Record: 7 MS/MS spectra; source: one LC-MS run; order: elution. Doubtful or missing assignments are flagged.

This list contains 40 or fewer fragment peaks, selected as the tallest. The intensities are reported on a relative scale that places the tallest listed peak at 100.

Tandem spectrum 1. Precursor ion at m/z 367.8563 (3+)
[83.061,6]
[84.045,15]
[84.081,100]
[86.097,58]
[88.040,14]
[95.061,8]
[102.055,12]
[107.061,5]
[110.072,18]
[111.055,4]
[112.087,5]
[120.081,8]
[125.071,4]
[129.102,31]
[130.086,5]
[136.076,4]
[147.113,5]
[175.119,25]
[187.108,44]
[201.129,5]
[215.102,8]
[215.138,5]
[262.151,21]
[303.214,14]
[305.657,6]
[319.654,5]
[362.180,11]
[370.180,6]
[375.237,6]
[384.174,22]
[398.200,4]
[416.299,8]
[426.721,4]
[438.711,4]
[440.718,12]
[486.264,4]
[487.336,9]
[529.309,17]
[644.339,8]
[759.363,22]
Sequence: KDVDDAT[Dehydrated]LSR
Conf.: fair, 65%
Close rivals: KDVDD[Dehydrated]ATLSR (speculative, 20%)
Observed mass: 1100.547 Da
Fragment matches for the first candidate: 84.081 -> K-NH3 immonium | 86.097 -> L/I immonium | 88.040 -> D immonium | 112.087 -> R-NH3 immonium | 175.119 -> y1 | 262.151 -> y2 | 362.180 -> parent-NH3^3 | 375.237 -> y3 | 529.309 -> y5 | 644.339 -> y6 | 759.363 -> y7

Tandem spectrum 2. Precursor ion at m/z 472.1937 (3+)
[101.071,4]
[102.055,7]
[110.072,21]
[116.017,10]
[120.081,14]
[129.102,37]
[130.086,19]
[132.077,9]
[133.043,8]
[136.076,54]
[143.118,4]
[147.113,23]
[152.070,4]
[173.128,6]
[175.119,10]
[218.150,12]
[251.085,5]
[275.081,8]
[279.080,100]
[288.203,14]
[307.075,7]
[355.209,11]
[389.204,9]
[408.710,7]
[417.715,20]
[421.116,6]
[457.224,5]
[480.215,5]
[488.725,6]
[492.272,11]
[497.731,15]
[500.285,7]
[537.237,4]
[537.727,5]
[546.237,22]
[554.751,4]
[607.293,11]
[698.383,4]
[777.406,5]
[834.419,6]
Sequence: C[Pyro-carbamidomethyl]YNC[Carbamidomethyl]GGLDHHAK
Conf.: fair, 75%
Observed mass: 1413.559 Da
Fragment matches: 110.072 -> H immonium | 116.017 -> a1 | 129.102 -> y1-H2O | 130.086 -> y1-NH3 | 133.043 -> C(cam) immonium | 136.076 -> Y immonium | 147.113 -> y1 | 218.150 -> y2 | 275.081 -> int NC[Carbamidomethyl] | 279.080 -> a2 | 307.075 -> b2 | 355.209 -> y3 | 389.204 -> y7^2 | 408.710 -> y8-H2O^2 | 417.715 -> y8^2 | 421.116 -> b3 | 488.725 -> y9-H2O^2 | 492.272 -> y4 | 497.731 -> y9^2 | 546.237 -> y10-NH3^2 | 554.751 -> y10^2 | 607.293 -> y5 | 777.406 -> y7 | 834.419 -> y8

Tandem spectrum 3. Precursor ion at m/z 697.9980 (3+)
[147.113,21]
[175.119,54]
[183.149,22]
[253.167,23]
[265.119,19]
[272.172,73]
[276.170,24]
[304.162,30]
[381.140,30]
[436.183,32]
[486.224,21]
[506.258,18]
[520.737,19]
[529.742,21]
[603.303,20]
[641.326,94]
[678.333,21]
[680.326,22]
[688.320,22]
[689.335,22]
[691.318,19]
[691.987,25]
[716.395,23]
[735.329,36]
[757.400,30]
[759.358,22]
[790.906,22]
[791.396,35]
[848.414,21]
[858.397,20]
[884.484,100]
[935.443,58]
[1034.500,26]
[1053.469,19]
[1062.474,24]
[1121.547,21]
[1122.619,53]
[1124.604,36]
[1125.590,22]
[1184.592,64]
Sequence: Q[Ammonia-loss]DGPMPKPHSVSLNDTETR
Conf.: fair, 70%
Observed mass: 2090.972 Da
Fragment matches: 175.119 -> y1 | 276.170 -> y2 | 381.140 -> b4 | 486.224 -> b9^2 | 506.258 -> y4 | 520.737 -> b10-H2O^2 | 529.742 -> b10^2 | 678.333 -> y12^2 | 735.329 -> y6 | 790.906 -> y14^2 | 848.414 -> y7 | 935.443 -> y8 | 1121.547 -> y10

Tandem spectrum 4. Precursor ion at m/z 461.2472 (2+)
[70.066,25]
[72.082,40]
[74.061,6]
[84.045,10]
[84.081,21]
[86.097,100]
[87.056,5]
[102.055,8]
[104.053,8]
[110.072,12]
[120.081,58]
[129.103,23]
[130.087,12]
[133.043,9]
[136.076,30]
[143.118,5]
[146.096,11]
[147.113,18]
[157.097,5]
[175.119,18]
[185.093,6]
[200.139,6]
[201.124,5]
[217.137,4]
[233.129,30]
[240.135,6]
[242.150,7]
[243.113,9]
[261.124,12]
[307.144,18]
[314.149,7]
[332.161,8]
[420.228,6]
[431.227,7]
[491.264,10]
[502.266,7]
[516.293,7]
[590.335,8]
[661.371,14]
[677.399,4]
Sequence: [Delta:H(2)C(2)]-FSAVALC[Carbamidomethyl]K
Conf.: good, 85%
Precursor mass error: +0.9 ppm
Matched intensity: 72%
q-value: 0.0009
Observed mass: 920.480 Da
Order not shown by the fragments: F1-S2
Fragment matches: 72.082 -> V immonium | 84.081 -> K-NH3 immonium | 86.097 -> L/I immonium | 120.081 -> F immonium | 129.103 -> y1-H2O | 130.087 -> y1-NH3 | 133.043 -> C(cam) immonium | 146.096 -> a1 | 147.113 -> y1 | 233.129 -> a2 | 242.150 -> int AVA | 243.113 -> b2-H2O | 261.124 -> b2 | 307.144 -> y2 | 314.149 -> b3-H2O | 332.161 -> b3 | 420.228 -> y3 | 431.227 -> b4 | 491.264 -> y4 | 502.266 -> b5 | 590.335 -> y5 | 661.371 -> y6

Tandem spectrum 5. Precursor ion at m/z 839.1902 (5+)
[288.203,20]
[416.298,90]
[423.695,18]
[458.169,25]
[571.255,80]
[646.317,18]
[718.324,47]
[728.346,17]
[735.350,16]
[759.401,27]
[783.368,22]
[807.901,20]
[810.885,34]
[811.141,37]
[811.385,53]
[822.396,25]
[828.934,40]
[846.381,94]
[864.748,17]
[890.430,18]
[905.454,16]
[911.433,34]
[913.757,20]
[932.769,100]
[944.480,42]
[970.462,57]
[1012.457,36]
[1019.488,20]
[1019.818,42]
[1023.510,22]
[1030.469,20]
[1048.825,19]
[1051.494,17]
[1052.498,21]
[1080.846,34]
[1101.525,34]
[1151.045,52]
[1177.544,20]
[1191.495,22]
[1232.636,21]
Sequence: unidentified
Observed mass: 4190.915 Da

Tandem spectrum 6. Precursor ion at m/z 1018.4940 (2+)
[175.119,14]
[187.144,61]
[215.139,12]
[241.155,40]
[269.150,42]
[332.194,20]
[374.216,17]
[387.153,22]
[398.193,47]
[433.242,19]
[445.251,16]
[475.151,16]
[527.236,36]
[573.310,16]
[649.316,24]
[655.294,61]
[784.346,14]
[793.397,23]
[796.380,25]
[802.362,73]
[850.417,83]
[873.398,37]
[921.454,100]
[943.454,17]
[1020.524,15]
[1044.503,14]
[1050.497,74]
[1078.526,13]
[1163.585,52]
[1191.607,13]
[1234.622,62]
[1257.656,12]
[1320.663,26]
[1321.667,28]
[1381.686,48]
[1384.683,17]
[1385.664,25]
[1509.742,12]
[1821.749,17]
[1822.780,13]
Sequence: [Delta:H(2)C(2)]-ELEEQFALEAGGYQAGAAR
Conf.: good, 90%
Precursor mass error: +4.3 ppm
Matched intensity: 70%
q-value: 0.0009
Observed mass: 2034.973 Da
Order not shown by the fragments: E1-L2, G12-Y13, G16-A18
Fragment matches: 175.119 -> y1 | 241.155 -> a2 | 269.150 -> b2 | 374.216 -> y4 | 387.153 -> int EEQ | 398.193 -> b3 | 445.251 -> y5 | 527.236 -> b4 | 573.310 -> y6 | 655.294 -> b5 | 784.346 -> b6-H2O | 793.397 -> y8 | 802.362 -> b6 | 850.417 -> y9 | 873.398 -> b7 | 921.454 -> y10 | 1050.497 -> y11 | 1163.585 -> y12 | 1234.622 -> y13 | 1381.686 -> y14 | 1509.742 -> y15

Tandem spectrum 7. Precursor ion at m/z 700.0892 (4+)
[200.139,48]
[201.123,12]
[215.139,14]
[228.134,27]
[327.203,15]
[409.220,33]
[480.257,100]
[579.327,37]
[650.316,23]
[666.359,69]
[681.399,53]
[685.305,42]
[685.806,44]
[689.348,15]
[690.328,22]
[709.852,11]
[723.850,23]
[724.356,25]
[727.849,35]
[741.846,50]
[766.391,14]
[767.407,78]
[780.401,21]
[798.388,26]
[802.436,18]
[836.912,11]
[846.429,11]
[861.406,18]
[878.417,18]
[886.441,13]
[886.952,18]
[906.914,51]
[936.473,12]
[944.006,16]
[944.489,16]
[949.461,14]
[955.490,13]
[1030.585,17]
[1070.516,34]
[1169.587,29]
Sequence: ADQELLMYSH[Carbamidomethyl]DNIIC[Carbamidomethyl]GITSVAFSR
Conf.: speculative, 25%
Observed mass: 2796.328 Da
Fragment matches: 409.220 -> y3 | 480.257 -> y4 | 579.327 -> y5 | 666.359 -> y6 | 767.407 -> y7

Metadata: The study covers Homo sapiens and Mus musculus. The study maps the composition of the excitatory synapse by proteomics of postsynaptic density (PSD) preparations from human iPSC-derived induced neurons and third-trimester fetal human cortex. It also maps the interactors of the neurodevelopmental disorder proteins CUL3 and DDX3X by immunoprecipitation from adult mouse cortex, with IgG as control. PSD fractionation (sucrose/Triton/deoxycholate) or antibody immunoprecipitation from cortex lysate; SDS-PAGE, gel slices trypsin-digested, peptides extracted, stage-tip desalting; nanoLC (EASY-nLC1200) on Q Exactive Plus Orbitrap. Sample conditions: strain: hiPSC-derived induced neurons; material: induced neurons; time: 3 weeks; extract: postsynaptic density fraction. Proteins were cut into peptides with trypsin. Fragmented using HCD.